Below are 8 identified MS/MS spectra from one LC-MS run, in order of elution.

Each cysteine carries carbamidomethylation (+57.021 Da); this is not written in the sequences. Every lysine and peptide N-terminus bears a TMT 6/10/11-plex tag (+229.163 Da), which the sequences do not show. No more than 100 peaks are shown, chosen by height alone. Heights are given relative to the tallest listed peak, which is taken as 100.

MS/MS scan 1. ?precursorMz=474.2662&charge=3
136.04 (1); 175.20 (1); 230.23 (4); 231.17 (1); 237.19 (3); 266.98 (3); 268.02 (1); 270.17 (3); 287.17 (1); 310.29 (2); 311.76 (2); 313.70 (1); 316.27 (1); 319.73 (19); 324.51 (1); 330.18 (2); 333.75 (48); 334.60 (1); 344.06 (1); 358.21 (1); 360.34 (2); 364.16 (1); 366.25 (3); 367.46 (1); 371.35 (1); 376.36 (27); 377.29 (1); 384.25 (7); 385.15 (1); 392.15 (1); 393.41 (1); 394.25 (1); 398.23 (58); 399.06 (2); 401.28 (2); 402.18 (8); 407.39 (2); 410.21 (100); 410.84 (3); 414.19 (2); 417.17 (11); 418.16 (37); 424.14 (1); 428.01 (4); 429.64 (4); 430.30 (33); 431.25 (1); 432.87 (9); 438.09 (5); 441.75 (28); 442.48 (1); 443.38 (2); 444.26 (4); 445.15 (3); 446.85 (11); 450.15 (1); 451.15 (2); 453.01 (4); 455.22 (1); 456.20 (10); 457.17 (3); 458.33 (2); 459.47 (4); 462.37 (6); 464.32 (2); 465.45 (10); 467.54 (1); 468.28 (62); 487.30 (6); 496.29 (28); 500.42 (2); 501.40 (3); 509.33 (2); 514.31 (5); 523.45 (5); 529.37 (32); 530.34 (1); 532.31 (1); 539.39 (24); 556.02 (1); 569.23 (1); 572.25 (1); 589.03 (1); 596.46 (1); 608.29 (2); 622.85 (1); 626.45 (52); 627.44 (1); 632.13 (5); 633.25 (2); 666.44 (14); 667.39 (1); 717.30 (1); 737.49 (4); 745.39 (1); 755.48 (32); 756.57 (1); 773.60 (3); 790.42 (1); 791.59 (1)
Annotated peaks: 376.36 (y1 +K) | 539.39 (y2 +Y) | 626.45 (y3 +S) | 755.48 (y4 +E) | 446.85 (y5++ +H) | 496.29 (y6++ +V) | 430.30 (b2 +AE) | 529.37 (b3 +V) | 666.44 (b4 +H) | 333.75 (b4++) | 398.23 (b5++ +E) | 441.75 (b6++ +S) | 523.45 (b7++ +Y) | 737.49 (y4-H2O) | 432.87 (b6-H2O++) | 501.40 (a3) | 468.28 (p-H2O+++) | 377.29 (y1 isotope) | 431.25 (b2 isotope) | 530.34 (b3 isotope) | 627.44 (y3 isotope) | 667.39 (b4 isotope) | 756.57 (y4 isotope)
ID: AEVHESYK (99%)
Neutral mass: 1419.777 Da

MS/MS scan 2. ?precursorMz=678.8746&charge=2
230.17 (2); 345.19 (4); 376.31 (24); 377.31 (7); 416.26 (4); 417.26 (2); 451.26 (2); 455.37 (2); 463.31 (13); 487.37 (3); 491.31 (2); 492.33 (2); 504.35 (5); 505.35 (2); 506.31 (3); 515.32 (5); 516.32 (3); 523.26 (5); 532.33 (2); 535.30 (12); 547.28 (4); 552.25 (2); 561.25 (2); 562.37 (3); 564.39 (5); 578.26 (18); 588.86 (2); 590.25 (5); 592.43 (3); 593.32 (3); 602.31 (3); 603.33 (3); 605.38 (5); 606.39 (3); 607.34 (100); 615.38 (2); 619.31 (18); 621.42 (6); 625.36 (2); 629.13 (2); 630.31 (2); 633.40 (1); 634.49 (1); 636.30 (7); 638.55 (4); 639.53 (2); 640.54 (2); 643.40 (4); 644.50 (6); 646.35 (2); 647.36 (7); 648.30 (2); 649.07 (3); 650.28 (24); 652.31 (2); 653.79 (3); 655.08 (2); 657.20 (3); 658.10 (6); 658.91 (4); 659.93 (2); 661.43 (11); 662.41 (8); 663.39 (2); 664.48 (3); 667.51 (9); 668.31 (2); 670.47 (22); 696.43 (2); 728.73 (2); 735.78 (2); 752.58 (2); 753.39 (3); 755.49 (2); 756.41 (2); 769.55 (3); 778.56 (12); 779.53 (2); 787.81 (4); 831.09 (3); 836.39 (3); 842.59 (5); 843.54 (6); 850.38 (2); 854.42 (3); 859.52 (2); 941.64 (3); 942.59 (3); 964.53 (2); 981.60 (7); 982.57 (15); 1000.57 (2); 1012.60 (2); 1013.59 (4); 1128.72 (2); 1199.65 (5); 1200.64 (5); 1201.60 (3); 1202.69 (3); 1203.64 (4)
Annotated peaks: 376.31 (y1 +K) | 491.31 (y2 +D) | 592.43 (y3 +T) | 842.59 (y5 +SY) | 941.64 (y6 +V) | 345.19 (b1 +D) | 416.26 (b2 +A) | 515.32 (b3 +V) | 602.31 (b4 +S) | 981.60 (b7 +YTD) | 487.37 (a3) | 377.31 (y1 isotope)
ID: DAVSYTDK (90%)
Neutral mass: 1355.735 Da

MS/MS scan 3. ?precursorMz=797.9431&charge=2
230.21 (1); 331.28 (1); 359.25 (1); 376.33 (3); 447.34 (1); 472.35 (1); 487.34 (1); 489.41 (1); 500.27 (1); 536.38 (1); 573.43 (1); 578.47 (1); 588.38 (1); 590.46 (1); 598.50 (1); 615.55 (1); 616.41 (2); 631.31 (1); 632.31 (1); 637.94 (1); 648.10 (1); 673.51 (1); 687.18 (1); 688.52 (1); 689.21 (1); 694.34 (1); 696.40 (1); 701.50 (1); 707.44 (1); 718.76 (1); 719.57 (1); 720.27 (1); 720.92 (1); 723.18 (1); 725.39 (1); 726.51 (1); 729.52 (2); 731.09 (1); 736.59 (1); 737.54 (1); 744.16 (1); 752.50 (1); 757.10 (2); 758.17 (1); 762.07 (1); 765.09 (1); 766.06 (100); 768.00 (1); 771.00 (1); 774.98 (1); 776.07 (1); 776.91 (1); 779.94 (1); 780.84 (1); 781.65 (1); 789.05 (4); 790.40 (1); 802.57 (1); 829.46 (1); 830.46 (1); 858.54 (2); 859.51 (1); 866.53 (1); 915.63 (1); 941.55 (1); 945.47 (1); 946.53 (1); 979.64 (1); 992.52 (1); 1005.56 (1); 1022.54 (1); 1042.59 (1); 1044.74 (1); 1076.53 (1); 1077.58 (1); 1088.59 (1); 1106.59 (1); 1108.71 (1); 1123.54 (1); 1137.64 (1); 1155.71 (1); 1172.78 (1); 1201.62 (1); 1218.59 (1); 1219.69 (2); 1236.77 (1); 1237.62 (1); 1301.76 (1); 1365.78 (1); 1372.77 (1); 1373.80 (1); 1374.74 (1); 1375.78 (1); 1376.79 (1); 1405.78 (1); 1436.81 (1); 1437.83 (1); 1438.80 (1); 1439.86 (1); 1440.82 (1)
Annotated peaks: 376.33 (y1 +K) | 616.41 (b3 +EQE) | 858.54 (b5 +LE) | 789.05 (p-H2O++) | 859.51 (b5 isotope)
ID: EQELEM[+15.9949]TIK (90%)
Neutral mass: 1593.872 Da

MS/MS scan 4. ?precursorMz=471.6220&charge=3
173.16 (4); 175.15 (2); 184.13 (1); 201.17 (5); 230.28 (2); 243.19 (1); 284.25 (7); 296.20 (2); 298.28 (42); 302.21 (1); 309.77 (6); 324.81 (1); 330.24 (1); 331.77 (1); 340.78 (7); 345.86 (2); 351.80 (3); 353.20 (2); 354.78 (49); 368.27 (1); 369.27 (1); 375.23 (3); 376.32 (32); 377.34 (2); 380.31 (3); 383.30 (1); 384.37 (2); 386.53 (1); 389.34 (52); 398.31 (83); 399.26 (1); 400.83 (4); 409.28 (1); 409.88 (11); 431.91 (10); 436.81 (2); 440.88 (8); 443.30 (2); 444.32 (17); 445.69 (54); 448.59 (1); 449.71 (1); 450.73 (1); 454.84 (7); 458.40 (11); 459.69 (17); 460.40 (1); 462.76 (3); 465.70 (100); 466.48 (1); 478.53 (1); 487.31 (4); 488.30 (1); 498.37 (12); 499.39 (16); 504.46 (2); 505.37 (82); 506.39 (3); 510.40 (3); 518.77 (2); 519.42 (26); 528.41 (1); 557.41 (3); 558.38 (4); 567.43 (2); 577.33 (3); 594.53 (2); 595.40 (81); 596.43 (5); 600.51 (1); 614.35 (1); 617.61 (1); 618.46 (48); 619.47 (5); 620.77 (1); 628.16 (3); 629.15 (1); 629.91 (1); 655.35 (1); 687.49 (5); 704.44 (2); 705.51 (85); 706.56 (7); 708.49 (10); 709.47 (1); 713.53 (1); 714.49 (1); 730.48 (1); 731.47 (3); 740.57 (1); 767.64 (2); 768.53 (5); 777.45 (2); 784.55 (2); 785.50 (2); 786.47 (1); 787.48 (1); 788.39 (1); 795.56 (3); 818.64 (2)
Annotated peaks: 376.32 (y1 +K) | 505.37 (y2 +E) | 618.46 (y3 +I) | 309.77 (y3++) | 705.51 (y4 +S) | 353.20 (y4++) | 818.64 (y5 +L) | 409.88 (y5++) | 458.40 (b2 +ID) | 595.40 (b3 +H) | 298.28 (b3++) | 708.49 (b4 +L) | 354.78 (b4++) | 795.56 (b5 +S) | 398.31 (b5++) | 454.84 (b6++ +I) | 519.42 (b7++ +E) | 687.49 (y4-H2O) | 777.45 (b5-H2O) | 389.34 (b5-H2O++) | 465.70 (p-H2O+++) | 377.34 (y1 isotope) | 506.39 (y2 isotope) | 596.43 (b3 isotope) | 619.47 (y3 isotope) | 706.56 (y4 isotope) | 709.47 (b4 isotope)
ID: IDHLSIEK (99%)
Neutral mass: 1411.844 Da

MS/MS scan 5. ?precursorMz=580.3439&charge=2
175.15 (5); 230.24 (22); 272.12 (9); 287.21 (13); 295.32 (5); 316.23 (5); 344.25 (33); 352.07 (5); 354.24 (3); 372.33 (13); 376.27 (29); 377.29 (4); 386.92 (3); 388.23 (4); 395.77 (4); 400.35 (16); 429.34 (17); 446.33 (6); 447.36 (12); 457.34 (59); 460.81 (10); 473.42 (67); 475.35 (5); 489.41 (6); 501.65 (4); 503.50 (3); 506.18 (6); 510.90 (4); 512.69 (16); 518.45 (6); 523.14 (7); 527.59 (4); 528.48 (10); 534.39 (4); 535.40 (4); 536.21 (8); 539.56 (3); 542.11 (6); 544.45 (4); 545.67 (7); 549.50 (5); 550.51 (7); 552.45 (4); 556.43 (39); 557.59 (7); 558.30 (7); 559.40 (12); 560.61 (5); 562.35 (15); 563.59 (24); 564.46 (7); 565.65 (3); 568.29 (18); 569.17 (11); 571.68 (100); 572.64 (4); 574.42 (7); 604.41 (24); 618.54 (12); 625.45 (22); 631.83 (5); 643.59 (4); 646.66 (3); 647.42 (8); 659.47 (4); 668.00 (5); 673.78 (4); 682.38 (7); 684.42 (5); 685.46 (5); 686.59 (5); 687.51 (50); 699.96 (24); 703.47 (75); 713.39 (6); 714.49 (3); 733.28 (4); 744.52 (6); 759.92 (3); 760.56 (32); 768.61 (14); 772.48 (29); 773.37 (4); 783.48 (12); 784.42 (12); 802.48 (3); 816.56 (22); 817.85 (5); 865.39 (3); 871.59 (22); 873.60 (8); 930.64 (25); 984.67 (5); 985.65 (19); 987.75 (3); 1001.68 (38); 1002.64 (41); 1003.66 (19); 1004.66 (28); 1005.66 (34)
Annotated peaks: 175.15 (y1 +R) | 388.23 (y3 +VN) | 703.47 (y6 +PAF) | 816.56 (y7 +L) | 344.25 (b1 +N) | 457.34 (b2 +L) | 625.45 (b4 +PA) | 772.48 (b5 +F) | 871.59 (b6 +V) | 985.65 (b7 +N) | 272.12 (y2-NH3) | 685.46 (y6-H2O) | 316.23 (a1) | 429.34 (a2) | 744.52 (a5) | 571.68 (p-H2O++) | 773.37 (b5 isotope)
ID: NLPAFVNR (95%)
Neutral mass: 1158.673 Da

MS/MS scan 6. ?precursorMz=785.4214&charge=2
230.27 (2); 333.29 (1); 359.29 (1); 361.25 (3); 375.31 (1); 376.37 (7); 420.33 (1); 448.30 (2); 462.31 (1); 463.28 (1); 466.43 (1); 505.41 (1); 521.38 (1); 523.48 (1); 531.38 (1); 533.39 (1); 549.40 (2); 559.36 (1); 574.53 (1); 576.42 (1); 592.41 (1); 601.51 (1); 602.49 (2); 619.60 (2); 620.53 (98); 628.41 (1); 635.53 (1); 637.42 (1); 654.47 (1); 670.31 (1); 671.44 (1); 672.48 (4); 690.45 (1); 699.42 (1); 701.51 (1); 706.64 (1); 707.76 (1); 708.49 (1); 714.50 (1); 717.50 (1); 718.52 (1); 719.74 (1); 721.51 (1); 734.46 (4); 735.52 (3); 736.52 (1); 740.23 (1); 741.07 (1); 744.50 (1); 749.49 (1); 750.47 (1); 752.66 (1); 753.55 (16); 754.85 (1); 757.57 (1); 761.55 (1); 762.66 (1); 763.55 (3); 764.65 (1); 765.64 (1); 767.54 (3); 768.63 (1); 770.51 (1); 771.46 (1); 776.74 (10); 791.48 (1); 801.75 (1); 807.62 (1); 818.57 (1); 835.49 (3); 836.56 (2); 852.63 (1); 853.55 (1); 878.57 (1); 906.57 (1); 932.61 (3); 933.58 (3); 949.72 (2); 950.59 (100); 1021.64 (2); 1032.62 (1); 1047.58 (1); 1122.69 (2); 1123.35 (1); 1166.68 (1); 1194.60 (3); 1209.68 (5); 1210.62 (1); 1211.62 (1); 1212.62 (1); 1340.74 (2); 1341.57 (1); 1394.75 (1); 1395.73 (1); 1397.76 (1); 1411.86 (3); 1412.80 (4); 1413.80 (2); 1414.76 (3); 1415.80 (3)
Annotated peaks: 376.37 (y1 +K) | 620.53 (y3 +PF) | 735.52 (y4 +D) | 950.59 (y6 +NT) | 1021.64 (y7 +A) | 1122.69 (y8 +T) | 1209.68 (y9 +S) | 361.25 (b1 +M) | 448.30 (b2 +S) | 549.40 (b3 +T) | 734.46 (b5 +AN) | 835.49 (b6 +T) | 1194.60 (b9 +DPF) | 776.74 (p-H2O++) | 736.52 (y4 isotope) | 1210.62 (y9 isotope)
ID: MSTANTDPFK (99%)
Neutral mass: 1568.828 Da

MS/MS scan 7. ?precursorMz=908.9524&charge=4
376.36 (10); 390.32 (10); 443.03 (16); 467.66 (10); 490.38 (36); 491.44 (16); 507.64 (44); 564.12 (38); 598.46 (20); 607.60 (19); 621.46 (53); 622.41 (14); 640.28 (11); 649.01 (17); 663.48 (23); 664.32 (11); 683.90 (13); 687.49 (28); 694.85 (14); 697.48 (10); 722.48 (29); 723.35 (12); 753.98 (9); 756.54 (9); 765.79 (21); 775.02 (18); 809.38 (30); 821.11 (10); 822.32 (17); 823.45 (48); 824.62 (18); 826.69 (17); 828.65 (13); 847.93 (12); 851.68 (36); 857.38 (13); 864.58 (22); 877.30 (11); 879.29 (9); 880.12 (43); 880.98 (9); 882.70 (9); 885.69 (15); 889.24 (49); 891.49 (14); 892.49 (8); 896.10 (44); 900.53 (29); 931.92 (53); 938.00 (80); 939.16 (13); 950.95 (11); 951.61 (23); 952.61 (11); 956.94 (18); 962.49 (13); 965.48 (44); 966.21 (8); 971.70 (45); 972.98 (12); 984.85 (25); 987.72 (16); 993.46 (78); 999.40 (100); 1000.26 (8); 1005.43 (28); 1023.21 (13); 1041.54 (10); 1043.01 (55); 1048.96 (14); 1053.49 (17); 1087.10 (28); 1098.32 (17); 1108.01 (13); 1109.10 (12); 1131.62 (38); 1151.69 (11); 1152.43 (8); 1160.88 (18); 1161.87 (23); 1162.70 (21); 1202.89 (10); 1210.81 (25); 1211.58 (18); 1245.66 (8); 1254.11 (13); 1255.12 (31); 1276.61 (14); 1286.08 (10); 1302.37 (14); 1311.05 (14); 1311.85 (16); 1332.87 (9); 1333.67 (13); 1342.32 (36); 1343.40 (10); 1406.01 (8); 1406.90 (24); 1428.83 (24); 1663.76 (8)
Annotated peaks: 376.36 (y1 +K) | 490.38 (y2 +N) | 621.46 (y3 +M) | 722.48 (y4 +T) | 823.45 (y5 +T) | 951.61 (y6 +Q) | 1151.69 (y8 +SL) | 1311.85 (y9 +C) | 938.00 (y14++) | 1210.81 (y19++) | 1254.11 (y20++ +S) | 1311.05 (y21++ +L) | 443.03 (b6++) | 507.64 (b7++ +E) | 564.12 (b8++ +L) | 607.60 (b9++ +S) | 880.12 (b14++) | 1161.87 (b19++) | 1406.01 (b23++) | 1332.87 (b22-H2O++) | 491.44 (y2 isotope) | 622.41 (y3 isotope) | 723.35 (y4 isotope) | 824.62 (y5 isotope) | 952.61 (y6 isotope)
ID: YISGPHELSTSQNDNAHLQCSLQTTMNK (99%)
Neutral mass: 3631.780 Da

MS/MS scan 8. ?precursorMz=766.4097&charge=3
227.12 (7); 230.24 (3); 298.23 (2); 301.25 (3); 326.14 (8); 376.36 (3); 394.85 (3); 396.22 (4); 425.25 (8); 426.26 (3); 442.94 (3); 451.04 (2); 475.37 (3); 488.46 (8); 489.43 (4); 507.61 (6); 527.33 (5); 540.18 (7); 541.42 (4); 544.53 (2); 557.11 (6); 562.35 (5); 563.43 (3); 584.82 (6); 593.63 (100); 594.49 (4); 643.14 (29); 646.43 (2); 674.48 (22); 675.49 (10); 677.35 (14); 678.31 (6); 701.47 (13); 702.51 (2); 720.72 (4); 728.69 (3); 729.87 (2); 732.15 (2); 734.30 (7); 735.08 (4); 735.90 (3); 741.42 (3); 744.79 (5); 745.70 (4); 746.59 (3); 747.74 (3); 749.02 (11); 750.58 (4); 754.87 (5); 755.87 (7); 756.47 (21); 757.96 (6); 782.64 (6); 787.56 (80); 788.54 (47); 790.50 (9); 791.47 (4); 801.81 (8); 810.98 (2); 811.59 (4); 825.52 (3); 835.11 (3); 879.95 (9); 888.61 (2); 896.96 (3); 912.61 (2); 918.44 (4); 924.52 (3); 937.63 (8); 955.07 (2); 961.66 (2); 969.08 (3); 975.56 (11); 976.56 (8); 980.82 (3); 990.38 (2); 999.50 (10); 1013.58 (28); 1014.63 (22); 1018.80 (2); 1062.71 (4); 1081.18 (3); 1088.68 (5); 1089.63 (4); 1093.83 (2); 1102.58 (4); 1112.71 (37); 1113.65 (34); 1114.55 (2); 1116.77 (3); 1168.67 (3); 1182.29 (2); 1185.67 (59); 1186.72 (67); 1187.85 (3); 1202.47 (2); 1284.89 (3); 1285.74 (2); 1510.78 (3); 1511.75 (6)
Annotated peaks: 425.25 (y3 +SYR) | 677.35 (y5 +HD) | 790.50 (y6 +L) | 918.44 (y7 +Q) | 975.56 (y8 +G) | 1088.68 (y9 +L) | 1185.67 (y10 +P) | 593.63 (y10++) | 1284.89 (y11 +V) | 643.14 (y11++) | 1510.78 (y13 +PE) | 999.50 (y17++) | 301.25 (b1 +A) | 527.33 (b3 +PE) | 674.48 (b4 +F) | 787.56 (b5 +L) | 1013.58 (b7 +PE) | 1112.71 (b8 +V) | 879.95 (b14++) | 426.26 (y3 isotope) | 675.49 (b4 isotope) | 678.31 (y5 isotope) | 788.54 (b5 isotope) | 791.47 (y6 isotope) | 976.56 (y8 isotope) | 1014.63 (b7 isotope) | 1089.63 (y9 isotope) | 1285.74 (y11 isotope)
ID: APEFLPEVPLGQLHDSYR (99%)
Neutral mass: 2296.207 Da

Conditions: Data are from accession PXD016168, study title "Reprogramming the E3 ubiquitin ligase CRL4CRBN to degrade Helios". Sample: Homo sapiens. Sample details: run type: fraction series; strain: Jurkat; material: cells; health: T-cell acute lymphoblastic leukemia cell line; time: 4 hours; tmt channels: vehicle (DMSO) x3, ALV1 1 µM, ALV2 1 µM; fraction: 13. Protease for the digest: trypsin. Recorded with CID fragmentation (instrument: Orbitrap Fusion Lumos). MS2 resolution: low (0.5 m/z tolerance).